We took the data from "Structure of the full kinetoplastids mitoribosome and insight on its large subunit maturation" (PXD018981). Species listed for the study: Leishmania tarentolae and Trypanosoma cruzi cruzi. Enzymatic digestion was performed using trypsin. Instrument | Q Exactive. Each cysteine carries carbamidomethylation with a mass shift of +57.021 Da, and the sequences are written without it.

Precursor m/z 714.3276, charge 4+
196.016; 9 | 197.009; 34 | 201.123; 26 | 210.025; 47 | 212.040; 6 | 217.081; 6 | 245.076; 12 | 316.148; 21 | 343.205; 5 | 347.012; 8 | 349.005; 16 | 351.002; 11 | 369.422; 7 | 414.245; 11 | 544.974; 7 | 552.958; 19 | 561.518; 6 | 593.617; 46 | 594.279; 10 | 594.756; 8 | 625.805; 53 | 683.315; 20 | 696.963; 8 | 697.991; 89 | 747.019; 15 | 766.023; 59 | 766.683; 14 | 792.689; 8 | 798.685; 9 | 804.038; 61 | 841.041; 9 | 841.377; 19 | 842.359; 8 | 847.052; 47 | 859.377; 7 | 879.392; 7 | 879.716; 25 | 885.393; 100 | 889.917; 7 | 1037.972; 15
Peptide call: SLDENGFPTDARADDYARWMEAPAR
Reliability: 0.90
Mods: none | Cleavages seen: 11 of 24 | Observed mass: 2853.281 Da | Order not fixed by the main ion series: S1-L2, P8-D10, A11-D14, Y16-E21, P23-R25
Labelled peaks: b_2 201.123, internal-TD 217.081, internal-DE 245.076, b_3 316.148, y_3 343.205, y_4 414.245, y_15 3+ 593.617, y_10 2+ 625.805, y_11 2+ 683.315, y_18 3+ 697.991, y_19 3+ 747.019, y_20 3+ 766.023, y_21 3+ 804.038, b_8-H2O 842.359, y_22 3+ 847.052, y_23 3+ 885.393, y_15 2+ 889.917, y_18-NH3 2+ 1037.972